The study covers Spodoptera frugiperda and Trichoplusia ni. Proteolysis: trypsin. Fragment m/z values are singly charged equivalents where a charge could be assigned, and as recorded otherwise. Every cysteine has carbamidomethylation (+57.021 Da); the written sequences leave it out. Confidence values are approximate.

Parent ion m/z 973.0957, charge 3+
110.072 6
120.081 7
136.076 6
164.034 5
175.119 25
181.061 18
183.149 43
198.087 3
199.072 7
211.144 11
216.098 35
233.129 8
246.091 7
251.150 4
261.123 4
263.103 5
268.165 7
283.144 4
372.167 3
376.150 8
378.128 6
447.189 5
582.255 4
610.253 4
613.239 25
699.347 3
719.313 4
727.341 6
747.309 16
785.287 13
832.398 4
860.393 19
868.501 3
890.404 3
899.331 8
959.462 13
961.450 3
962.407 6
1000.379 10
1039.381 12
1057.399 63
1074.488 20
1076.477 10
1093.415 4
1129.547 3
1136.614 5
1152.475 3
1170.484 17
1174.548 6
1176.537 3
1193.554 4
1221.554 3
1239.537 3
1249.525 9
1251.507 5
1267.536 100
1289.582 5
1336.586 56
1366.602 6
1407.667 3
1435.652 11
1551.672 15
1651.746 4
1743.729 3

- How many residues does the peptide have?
  25 residues in total.

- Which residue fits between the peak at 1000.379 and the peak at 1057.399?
  For a gap of 57.020, the match is glycine (G), with residue mass 57.021.

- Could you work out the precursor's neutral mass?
  Computed: 2916.265 Da. Method: (m/z − 1.00728) × 3.

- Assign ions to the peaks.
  {"y_1": 175.119, "y_4": 613.239, "y_6": 785.287, "y_7": 899.331, "y_8": 1000.379, "y_9": 1057.399, "y_10": 1170.484, "y_11": 1267.536, "y_12": 1366.602, "y_15": 1743.729, "b_2": 216.098, "b_8": 962.407, "b_10": 1174.548, "b_11": 1289.582, "b_13": 1551.672, "b_17++": 959.462, "y_9-H2O": 1039.381, "y_10-H2O": 1152.475, "y_11-H2O": 1249.525, "b_2-H2O": 198.087, "b_2-NH3": 199.072, "internal-PI-CO": 183.149, "internal-PI": 211.144, "internal-PY-CO": 233.129, "internal-HL": 251.150, "internal-PY": 261.123, "internal-DF": 263.103, "internal-PIG": 268.165, "internal-AYH": 372.167, "internal-PYD": 376.150, "internal-DFD": 378.128, "internal-PYDA": 447.189, "internal-PYDAY": 610.253, "internal-PYDAYH": 747.309, "H immonium": 110.072, "F immonium": 120.081, "Y immonium": 136.076}

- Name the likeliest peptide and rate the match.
  1) SQPYDAYHLVDFDVPIGTNGDCYDR (secure, 99%)

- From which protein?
  Complex I-49kD (LOC118280265, A0A9R0ESA1, Spodoptera frugiperda), residues 310 to 334; it is shared, with other genes numbering 3.

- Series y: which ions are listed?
  y1, y4, y6, y7, y8, y9, y10, y11, y12 and y15.

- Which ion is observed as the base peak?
  mz=1267.536; ion=y_11; description=the last 11 residues (PIGTNGDCYDR), charge 1+